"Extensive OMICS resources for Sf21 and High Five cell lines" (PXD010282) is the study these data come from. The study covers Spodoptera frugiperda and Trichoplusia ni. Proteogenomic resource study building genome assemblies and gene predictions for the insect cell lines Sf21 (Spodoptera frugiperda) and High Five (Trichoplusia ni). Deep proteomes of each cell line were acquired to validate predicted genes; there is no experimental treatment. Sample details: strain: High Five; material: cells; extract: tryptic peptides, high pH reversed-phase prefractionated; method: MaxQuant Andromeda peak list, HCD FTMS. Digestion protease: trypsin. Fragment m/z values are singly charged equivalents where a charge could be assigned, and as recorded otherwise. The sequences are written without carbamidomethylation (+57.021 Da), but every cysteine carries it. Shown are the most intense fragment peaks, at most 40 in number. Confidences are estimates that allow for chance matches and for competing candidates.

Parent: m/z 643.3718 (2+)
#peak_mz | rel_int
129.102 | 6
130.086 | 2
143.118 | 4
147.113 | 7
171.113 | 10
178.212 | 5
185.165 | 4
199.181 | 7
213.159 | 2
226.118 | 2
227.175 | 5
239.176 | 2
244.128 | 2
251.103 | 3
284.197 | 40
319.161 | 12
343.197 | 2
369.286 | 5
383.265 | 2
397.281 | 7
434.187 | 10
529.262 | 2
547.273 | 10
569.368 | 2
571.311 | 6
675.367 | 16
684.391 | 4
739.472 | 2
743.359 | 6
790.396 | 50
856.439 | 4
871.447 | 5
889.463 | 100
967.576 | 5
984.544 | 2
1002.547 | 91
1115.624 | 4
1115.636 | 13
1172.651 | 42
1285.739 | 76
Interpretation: LGIIVDKIDGDK [99%]
PTMs: none | Formula: C57H100N14O19 | Calculated mass: 1284.7289 Da | Mass error: +0.1 ppm | Explained intensity: 93% | Backbone bonds with an ion: 10 of 11 | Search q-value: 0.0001 | Neutral mass: 1284.729 Da | Order not fixed by the main ion series: G10-D11
Explained peaks: 147.11 = y1 | 319.16 = y3 | 434.19 = y4 | 547.27 = y5 | 675.37 = y6 | 790.40 = y7 | 889.46 = y8 | 1002.55 = y9 | 1115.64 = y10 | 1172.65 = y11 | 171.11 = b2 | 284.20 = b3 | 397.28 = b4 | 739.47 = b7 | 967.58 = b9 | 129.10 = y1-H2O | 130.09 = y1-NH3 | 244.13 = y2-H2O | 529.26 = y5-H2O | 871.45 = y8-H2O | 984.54 = y9-H2O | 143.12 = a2 | 369.29 = a4 | 1285.74 = parent | 185.17 = internal IV-CO | 199.18 = internal II-CO | 213.16 = internal IV | 227.18 = internal II | 343.20 = internal VDK | 383.27 = internal GIIV